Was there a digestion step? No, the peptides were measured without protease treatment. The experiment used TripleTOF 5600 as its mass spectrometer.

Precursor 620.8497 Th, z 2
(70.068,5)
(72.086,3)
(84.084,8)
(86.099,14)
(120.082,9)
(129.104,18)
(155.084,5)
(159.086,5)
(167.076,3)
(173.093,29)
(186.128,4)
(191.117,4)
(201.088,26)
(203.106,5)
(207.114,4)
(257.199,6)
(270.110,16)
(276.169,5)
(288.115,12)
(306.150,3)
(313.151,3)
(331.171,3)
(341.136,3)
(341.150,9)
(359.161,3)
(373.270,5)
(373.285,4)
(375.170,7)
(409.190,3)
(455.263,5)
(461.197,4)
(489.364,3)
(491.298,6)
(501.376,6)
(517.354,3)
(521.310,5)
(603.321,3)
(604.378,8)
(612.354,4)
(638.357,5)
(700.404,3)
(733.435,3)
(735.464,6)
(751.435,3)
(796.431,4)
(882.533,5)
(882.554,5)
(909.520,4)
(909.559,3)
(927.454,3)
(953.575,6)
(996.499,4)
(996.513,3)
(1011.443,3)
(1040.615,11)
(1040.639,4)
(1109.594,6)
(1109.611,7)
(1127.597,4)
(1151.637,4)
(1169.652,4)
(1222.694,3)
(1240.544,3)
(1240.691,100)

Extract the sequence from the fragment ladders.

Neutral mass 1239.685 Da (precursor m/z 620.8497, 2+).

Beginning at water plus a proton (19.018), read the y ions from the C-terminus:
y(n) 373.285: +354.267 = an unresolved gap
y(n) 501.376: +128.091 = K
y(n) 735.464: +234.088 = a mass that would fit A + Y, or F + S
y(n) 953.575: +218.111 = a mass that would fit A + F
y(n) 1040.615: +87.040 = S
y(n) 1169.652: +129.037 = E
Step from the last y ion to MH+: 71.04 = A

b fragments, read from the N-terminus, starting with one proton (1.007):
b2 201.088: +200.081 = a mass that would fit A + E, or C + P
b3 288.115: +87.027 = S
b4 359.161: +71.046 = A
b(n) 996.513: +637.352 = an unresolved gap
b(n) 1109.594: +113.081 = L/I
Going from the last b ion to the whole peptide (MH+ minus water): 113.09 = L/I

Between the cleavages of b 359.161 and y 735.464, by the precursor mass: 147.07 = F
Between the cleavages of b 996.513 and y 373.285, by the precursor mass: 128.10 = K

The steps fix AESAF<gap 234.088>KKLL, where a mass stands for residues that they leave open. Mass does not tell L from I, so L stands for either.

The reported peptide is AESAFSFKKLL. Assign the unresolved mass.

The gap of 234.088 is SF, calculated 234.100.
Calculated mass 1239.686 Da; observed 1239.685 Da.

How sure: confident, 99%
What each peak is: 373.285 [y3+]; 501.376 [y4+]; 735.464 [y6+]; 882.554 [y7+]; 953.575 [y8+]; 1040.615 [y9+]; 1169.652 [y10+]; 201.088 [b2+]; 288.115 [b3+]; 359.161 [b4+]; 996.513 [b9+]; 1109.594 [b10+]; 1151.637 [y10-H2O+]; 270.110 [b3-H2O+]; 341.150 [b4-H2O+]; 173.093 [a2+]; 1240.691 [precursor+]; 491.298 [int. SFKK]; 86.099 [imm L/I]; 120.082 [imm F]